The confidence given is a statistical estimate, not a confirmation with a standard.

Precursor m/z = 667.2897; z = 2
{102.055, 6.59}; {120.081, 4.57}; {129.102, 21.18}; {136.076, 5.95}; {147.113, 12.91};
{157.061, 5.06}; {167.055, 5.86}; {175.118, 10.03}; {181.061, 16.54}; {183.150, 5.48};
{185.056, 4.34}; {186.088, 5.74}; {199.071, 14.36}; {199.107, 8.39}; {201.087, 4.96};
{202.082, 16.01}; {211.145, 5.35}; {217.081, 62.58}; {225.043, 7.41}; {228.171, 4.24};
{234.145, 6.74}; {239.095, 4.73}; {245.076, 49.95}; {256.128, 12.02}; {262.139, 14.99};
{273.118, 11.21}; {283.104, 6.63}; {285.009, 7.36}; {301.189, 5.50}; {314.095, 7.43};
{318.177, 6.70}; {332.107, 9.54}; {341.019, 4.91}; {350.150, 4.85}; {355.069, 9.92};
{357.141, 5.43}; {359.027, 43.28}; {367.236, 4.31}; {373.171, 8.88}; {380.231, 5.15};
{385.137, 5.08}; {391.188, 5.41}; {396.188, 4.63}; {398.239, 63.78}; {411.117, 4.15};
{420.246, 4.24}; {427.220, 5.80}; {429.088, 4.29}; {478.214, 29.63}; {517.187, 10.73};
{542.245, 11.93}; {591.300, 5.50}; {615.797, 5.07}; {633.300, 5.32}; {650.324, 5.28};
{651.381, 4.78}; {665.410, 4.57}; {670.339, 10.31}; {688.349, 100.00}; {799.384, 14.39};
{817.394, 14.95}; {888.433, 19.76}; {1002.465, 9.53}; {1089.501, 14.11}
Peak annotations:
y1 +K	147.113
y2 +D	262.139
y4 +SE	478.214
y5 +L	591.300
y6 +P	688.349
y7 +E	817.394
y8 +A	888.433
y9 +N	1002.465
y10 +S	1089.501
b2 +DE	245.076
b3 +S	332.107
b5 +NA	517.187
y1-H2O	129.102
y3-H2O	373.171
y6-H2O	670.339
y7-H2O	799.384
b3-H2O	314.095
a2	217.081
int PL-CO	183.150
int NA	186.088
int AE	201.087
int SN	202.082
int PL	211.145
int SNA	273.118
int EPLS	427.220
int PLSED	542.245
E immonium	102.055
Proposed sequence: DESNAEPLSEDK - confident, 99%
Formula: C53H84N14O26
Theoretical neutral mass: 1332.5681 Da
Precursor mass error: -2.5 ppm
Source protein: E3 ubiquitin-protein ligase UBR4 (UBR4, Q5T4S7)
Residues: 4571-4582
Taxon: Homo sapiens

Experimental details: Source organism: Homo sapiens. Sample details: run type: fraction series; strain: HCCLM3; material: cells; health: hepatocellular carcinoma; method: Q Exactive, data-dependent LC-MS/MS. Ion dissociation was performed by HCD.